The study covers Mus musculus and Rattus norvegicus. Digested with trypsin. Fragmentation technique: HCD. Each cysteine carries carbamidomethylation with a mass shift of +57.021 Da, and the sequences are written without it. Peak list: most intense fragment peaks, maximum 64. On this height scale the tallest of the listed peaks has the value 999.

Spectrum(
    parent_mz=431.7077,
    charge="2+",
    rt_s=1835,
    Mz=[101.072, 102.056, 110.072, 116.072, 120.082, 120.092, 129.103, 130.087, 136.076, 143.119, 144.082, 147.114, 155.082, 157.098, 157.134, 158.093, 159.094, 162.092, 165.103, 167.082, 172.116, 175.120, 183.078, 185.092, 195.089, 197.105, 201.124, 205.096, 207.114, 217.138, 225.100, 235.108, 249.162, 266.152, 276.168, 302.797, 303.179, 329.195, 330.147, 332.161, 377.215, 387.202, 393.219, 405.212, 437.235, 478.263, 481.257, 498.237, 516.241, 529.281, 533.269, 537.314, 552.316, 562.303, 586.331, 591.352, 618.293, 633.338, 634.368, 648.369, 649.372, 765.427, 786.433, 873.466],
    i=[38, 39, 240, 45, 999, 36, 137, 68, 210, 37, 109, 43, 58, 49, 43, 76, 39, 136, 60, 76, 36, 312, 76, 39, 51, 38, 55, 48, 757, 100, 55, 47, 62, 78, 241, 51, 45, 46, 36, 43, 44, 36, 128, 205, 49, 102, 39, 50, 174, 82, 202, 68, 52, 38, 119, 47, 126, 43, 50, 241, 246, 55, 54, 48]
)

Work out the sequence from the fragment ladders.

The precursor at m/z 431.7077, charge 2+, has a neutral mass of 861.401 Da.

y ladder, read from the C-terminal end, beginning with water plus a proton (19.018):
y1 175.120: +156.102 = R
y2 276.168: +101.048 = T
y3 405.212: +129.044 = E
y4 533.269: +128.057 = Q
The last y ion falls 329.14 short of MH+, which corresponds to a gap, not read here

b series, read from the N-terminus, beginning at a proton (1.007):
b? 183.078: +182.071 = a gap, not read here
b? 330.147: +147.069 = F

What the steps support is [182.071 Da]FQETR; they leave the rest open.

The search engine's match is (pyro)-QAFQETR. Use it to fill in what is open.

- (pyro)-QA: calculated 182.069, observed 182.071
The peptide's calculated mass is 861.398 Da.

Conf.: very strong, 98%
Labelled peaks: 120.082 -> immonium F; 175.120 -> y1+; 276.168 -> y2+; 405.212 -> y3+; 533.269 -> y4+; 516.241 -> y4-NH3+; 158.093 -> y1-NH3+; 183.078 -> b2+; 155.082 -> a2+; 332.161 -> y5-NH3++; 102.056 -> immonium E; 101.072 -> immonium Q; 330.147 -> b3+; 387.202 -> y3-H2O+
Probable second peptide in the scan: SFPSSHGLTTTR (3+), giving 235.108 -> b2+; 377.215 -> y3+; 478.263 -> y4+; 591.352 -> y5+; 648.369 -> y6+